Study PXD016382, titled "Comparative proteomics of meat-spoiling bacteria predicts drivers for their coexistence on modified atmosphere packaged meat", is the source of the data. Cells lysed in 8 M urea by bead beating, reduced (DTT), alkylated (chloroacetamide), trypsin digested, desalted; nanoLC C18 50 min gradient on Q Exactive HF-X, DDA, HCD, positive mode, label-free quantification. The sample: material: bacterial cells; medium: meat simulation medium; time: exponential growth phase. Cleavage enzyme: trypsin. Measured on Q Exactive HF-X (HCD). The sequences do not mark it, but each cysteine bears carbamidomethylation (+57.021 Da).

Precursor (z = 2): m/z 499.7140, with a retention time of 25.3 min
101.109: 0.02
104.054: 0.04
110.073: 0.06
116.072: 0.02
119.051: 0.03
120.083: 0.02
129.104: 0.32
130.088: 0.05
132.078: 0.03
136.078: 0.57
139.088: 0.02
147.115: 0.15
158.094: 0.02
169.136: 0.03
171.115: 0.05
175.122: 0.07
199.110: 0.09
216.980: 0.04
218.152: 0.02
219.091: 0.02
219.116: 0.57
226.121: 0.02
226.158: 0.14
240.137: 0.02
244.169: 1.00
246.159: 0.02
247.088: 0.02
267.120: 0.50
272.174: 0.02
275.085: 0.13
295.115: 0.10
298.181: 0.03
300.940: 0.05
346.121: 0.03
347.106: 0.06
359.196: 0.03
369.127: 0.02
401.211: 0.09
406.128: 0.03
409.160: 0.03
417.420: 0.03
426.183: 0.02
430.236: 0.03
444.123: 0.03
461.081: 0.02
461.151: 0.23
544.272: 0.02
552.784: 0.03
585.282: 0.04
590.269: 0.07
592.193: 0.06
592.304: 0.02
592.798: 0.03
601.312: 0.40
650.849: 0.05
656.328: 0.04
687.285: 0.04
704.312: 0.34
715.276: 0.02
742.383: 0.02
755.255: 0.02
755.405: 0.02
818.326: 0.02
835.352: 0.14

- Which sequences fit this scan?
  1. YMNCADPK - 99%

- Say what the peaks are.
  y1 at 147.115, y2 at 244.169, y3 at 359.196, y4 at 430.236, y5 at 590.269, y6 at 704.312, y7 at 835.352, b2 at 295.115, b3 at 409.160, b6 at 755.255, y1-H2O at 129.104, y1-NH3 at 130.088, y2-H2O at 226.158, y6-NH3 at 687.285, y7-NH3 at 818.326, a2 at 267.120, int. NC-CO at 247.088, int. NC at 275.085, int. NCA at 346.121, int. CAD at 347.106, int. MNC at 406.128, int. NCAD at 461.151, Imm-K at 101.109, Imm-M at 104.054, Imm-Y at 136.078

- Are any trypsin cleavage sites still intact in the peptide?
  No site was missed.